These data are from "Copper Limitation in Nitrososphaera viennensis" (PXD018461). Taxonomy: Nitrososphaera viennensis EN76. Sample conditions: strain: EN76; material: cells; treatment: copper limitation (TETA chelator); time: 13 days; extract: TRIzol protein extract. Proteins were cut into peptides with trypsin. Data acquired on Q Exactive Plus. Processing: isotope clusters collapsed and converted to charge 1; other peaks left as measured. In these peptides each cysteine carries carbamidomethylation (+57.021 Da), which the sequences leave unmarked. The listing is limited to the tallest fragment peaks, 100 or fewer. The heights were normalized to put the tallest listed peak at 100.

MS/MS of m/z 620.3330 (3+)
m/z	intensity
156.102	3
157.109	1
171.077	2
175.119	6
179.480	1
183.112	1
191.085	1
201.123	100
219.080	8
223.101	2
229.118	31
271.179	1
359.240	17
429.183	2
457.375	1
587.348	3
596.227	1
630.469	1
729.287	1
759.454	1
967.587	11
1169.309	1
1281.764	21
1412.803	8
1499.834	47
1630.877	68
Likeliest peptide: DIMSMGTRPIAVLDALR (prob. 99%)
Calculated monoisotopic mass: 1857.9805 Da; Share of listed intensity explained: 95%; Backbone bonds with an ion: 8 of 16; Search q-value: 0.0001; Protein match: Phosphoribosylformylglycinamidine synthase subunit PurL (purL, A0A060HNR8); Organism: Nitrososphaera viennensis
Annotation:
ion	m/z
a(2)	201.123
y(15)	1630.877
y(14)	1499.834
b(2)	229.118
y(12)	1281.764
y(3)	359.240
y(9)	967.587
int(MS)	219.080
y(13)	1412.803
y(1)	175.119
y(5)	587.348
b(4)-H2O	429.183
y(2)-NH3	271.179
int(MS-CO)	191.085
y(1)-H2O	157.109